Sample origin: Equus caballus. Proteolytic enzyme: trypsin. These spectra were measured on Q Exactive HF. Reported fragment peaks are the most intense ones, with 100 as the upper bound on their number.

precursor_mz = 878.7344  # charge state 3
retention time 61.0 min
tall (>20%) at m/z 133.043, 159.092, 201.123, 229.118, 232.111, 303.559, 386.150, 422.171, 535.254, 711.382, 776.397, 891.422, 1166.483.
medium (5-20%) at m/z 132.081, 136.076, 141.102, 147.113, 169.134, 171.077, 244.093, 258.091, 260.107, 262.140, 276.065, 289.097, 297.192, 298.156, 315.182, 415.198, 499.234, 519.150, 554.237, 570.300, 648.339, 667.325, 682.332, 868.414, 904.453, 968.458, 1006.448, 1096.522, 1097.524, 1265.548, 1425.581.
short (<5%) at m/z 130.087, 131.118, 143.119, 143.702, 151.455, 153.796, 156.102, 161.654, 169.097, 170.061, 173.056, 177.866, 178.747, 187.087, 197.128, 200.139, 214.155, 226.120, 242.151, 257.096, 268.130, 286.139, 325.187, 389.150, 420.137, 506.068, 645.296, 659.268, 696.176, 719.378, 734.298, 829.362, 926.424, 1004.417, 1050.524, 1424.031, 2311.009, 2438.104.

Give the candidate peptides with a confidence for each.
DIWKPAPC[+57.0215]QIC[+57.0215]VC[+57.0215]DN[+0.9840]GAILC[+57.0215]DK (prob. 0.99)

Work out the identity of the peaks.
- y(1), 147.113
- y(2), 262.140
- y(3), 422.171
- y(4), 535.254
- y(4)^2+, 268.130
- y(5), 648.339
- y(6), 719.378
- y(7), 776.397
- y(8), 891.422
- y(9), 1006.448
- y(10), 1166.483
- y(11), 1265.548
- y(12), 1425.581
- b(2), 229.118
- b(3), 415.198
- b(6), 711.382
- b(8), 968.458
- b(9), 1096.522
- y(1)-NH3, 130.087
- a(2), 201.123
- int(PA-CO), 141.102
- int(PA), 169.097
- int(N[+0.9840]G), 173.056
- int(QI-CO), 214.155
- int(C[+57.0215]V-CO), 232.111
- int(QI), 242.151
- int(N[+0.9840]GA), 244.093
- int(PC[+57.0215]), 258.091
- int(C[+57.0215]V), 260.107
- int(C[+57.0215]D), 276.065
- int(C[+57.0215]Q), 289.097
- int(KPA), 297.192
- int(WK), 315.182
- int(PC[+57.0215]Q), 386.150
- int(LC[+57.0215]D), 389.150
- int(C[+57.0215]VC[+57.0215]), 420.137
- int(PC[+57.0215]QI), 499.234
- int(PAPC[+57.0215]Q), 554.237
- int(PC[+57.0215]QIC[+57.0215]), 659.268
- int(PAPC[+57.0215]QI), 667.325
- immonium C(cam), 133.043
- immonium W, 159.092
- b(9) iso1, 1097.524